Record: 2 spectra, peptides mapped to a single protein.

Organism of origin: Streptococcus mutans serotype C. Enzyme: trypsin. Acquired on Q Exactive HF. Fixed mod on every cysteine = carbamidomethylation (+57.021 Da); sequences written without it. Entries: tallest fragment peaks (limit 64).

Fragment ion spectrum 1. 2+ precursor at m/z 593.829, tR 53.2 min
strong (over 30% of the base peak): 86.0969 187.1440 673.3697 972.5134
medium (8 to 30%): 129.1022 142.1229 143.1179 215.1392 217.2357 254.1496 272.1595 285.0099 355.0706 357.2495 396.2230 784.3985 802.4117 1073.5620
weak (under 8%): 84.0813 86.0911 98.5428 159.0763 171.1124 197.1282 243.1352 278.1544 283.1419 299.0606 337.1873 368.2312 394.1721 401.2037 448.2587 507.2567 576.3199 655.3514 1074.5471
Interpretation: ITGIEPGAGIMK
Est. probability: 0.99
Next best: n/a
Fragment matches: immonium K-NH3 84.08, immonium L/I 86.10, y1-H2O 129.10, int GI-CO 143.12, int TG 159.08, int GI 171.11, a2 187.14, b2-H2O 197.13, b2 215.14, int IE 243.14, b3-H2O 254.15, b3 272.16, y2 278.15, int PGAG 283.14, y7 2+ 337.19, int PGAGI 396.22, int TGIE 401.20, y4 448.26, y6 576.32, y7 673.37, y8-H2O 784.40, y8 802.41, y10 972.51, y11 1073.56

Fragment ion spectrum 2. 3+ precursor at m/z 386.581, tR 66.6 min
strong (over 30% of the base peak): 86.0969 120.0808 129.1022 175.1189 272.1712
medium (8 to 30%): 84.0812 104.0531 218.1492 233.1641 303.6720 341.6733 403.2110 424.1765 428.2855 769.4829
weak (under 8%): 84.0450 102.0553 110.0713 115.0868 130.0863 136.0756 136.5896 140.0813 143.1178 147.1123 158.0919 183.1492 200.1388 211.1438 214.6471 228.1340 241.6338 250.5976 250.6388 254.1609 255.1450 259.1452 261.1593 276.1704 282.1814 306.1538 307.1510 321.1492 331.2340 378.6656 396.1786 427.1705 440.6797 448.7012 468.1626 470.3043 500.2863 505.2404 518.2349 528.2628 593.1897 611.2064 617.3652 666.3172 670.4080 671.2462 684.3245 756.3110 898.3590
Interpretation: LFKVELPLAK
Est. probability: 0.99
Next best: n/a
Fragment matches: immonium E-H2O 84.05, immonium K-NH3 84.08, immonium L/I 86.10, immonium E 102.06, immonium F 120.08, y1-H2O 129.10, y1-NH3 130.09, y1 147.11, int LP-CO 183.15, y2-H2O 200.14, int LP 211.14, y4 2+ 214.65, y2 218.15, a2 233.16, b2 261.16, int FK 276.17, int PLA 282.18, y3 331.23, y4 428.29, b5 617.37, y6 670.41, y7 769.48

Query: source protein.
ABC transporter permease/substrate binding protein (IGS65_002940, A0AAX1K4T5).

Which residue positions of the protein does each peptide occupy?
LFKVELPLAK (201-210), ITGIEPGAGIMK (430-441).

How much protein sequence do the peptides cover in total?
They cover 22 of 576 residues (4%).